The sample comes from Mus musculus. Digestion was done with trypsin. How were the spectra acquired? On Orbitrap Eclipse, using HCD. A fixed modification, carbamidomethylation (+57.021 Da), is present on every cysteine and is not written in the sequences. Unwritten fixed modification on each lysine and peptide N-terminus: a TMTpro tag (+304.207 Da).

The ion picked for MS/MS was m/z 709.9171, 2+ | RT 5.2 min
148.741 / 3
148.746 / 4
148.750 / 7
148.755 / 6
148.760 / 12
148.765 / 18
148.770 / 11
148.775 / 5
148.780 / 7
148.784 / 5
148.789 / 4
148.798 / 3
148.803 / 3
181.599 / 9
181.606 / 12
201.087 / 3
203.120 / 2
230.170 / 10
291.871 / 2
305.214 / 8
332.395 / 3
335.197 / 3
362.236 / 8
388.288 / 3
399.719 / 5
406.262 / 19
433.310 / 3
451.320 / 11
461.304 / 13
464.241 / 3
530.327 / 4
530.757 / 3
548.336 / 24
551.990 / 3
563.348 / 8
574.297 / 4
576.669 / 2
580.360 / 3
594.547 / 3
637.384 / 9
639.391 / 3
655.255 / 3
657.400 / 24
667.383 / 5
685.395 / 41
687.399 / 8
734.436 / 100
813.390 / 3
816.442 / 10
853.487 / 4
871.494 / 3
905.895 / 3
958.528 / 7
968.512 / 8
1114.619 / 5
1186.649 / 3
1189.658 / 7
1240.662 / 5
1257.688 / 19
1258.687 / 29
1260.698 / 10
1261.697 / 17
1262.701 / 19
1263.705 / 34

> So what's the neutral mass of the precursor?
1417.820 Da, from (m/z − 1.00728) × 2.

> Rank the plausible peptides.
GVSHPGEK (confidence 99%)

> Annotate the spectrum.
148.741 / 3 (none)
148.746 / 4 (none)
148.750 / 7 (none)
148.755 / 6 (none)
148.760 / 12 (none)
148.765 / 18 (none)
148.770 / 11 (none)
148.775 / 5 (none)
148.780 / 7 (none)
148.784 / 5 (none)
148.789 / 4 (none)
148.798 / 3 (none)
148.803 / 3 (none)
181.599 / 9 (none)
181.606 / 12 (none)
201.087 / 3 (none)
203.120 / 2 (none)
230.170 / 10 (none)
291.871 / 2 (none)
305.214 / 8 (intact tag)
332.395 / 3 (none)
335.197 / 3 (none)
362.236 / 8 (b1)
388.288 / 3 (none)
399.719 / 5 (none)
406.262 / 19 (none)
433.310 / 3 (a2)
451.320 / 11 (y1)
461.304 / 13 (b2)
464.241 / 3 (none)
530.327 / 4 (b3-H2O)
530.757 / 3 (none)
548.336 / 24 (b3)
551.990 / 3 (none)
563.348 / 8 (none)
574.297 / 4 (none)
576.669 / 2 (none)
580.360 / 3 (y2)
594.547 / 3 (none)
637.384 / 9 (y3)
639.391 / 3 (none)
655.255 / 3 (none)
657.400 / 24 (a4)
667.383 / 5 (b4-H2O)
685.395 / 41 (b4)
687.399 / 8 (none)
734.436 / 100 (y4)
813.390 / 3 (none)
816.442 / 10 (none)
853.487 / 4 (y5-H2O)
871.494 / 3 (y5)
905.895 / 3 (none)
958.528 / 7 (y6)
968.512 / 8 (b7)
1114.619 / 5 (none)
1186.649 / 3 (none)
1189.658 / 7 (none)
1240.662 / 5 (none)
1257.688 / 19 (none)
1258.687 / 29 (none)
1260.698 / 10 (none)
1261.697 / 17 (none)
1262.701 / 19 (none)
1263.705 / 34 (none)